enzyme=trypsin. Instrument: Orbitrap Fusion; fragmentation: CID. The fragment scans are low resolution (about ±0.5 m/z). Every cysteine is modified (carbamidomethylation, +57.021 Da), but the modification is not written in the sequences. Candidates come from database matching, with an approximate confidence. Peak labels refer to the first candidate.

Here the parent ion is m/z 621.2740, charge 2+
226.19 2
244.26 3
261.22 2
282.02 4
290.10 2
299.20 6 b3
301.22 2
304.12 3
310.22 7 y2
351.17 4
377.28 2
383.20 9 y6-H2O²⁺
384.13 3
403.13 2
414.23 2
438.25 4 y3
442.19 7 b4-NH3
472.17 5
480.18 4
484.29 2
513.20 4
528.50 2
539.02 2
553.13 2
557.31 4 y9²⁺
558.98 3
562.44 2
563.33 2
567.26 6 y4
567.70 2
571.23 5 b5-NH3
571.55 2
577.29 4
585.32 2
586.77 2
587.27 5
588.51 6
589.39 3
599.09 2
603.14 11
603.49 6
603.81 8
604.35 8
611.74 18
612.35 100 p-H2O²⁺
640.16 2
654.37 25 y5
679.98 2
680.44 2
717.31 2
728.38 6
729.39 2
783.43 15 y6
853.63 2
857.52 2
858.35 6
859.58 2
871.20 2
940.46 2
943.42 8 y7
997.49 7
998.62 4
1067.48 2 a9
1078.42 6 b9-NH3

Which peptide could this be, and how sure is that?
QGLCESEQYK
Chance of being right: 0.99

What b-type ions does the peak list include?
b3.

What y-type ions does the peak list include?
y2, y3, y4, y5, y6, y7 and y9.